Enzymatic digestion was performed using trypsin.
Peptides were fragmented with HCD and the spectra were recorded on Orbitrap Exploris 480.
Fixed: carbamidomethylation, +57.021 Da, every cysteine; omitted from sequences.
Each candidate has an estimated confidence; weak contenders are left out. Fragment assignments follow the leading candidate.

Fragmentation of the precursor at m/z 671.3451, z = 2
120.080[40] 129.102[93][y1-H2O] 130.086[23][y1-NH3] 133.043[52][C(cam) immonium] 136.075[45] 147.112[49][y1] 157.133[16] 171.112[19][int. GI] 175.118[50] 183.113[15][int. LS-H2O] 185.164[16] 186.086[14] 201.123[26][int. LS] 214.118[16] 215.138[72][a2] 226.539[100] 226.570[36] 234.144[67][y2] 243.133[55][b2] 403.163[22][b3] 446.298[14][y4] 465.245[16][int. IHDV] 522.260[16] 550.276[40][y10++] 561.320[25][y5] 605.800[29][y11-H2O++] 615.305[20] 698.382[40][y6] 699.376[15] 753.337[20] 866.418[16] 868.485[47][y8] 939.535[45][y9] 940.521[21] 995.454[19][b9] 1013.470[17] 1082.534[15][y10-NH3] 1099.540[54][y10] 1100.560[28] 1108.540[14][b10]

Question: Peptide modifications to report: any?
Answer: No, there is none to report.

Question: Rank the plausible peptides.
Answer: LECAGIHDVLSK, probability 0.99

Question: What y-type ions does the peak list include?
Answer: y1, y2, y4, y5, y6, y8, y9 and y10.

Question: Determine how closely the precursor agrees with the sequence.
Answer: The expected m/z is 671.3452, making the error -0.1 ppm.

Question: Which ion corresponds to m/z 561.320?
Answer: The m/z 561.320 peak is y5, meaning the last 5 residues (DVLSK), charge 1+.

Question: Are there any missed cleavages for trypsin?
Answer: No site was missed.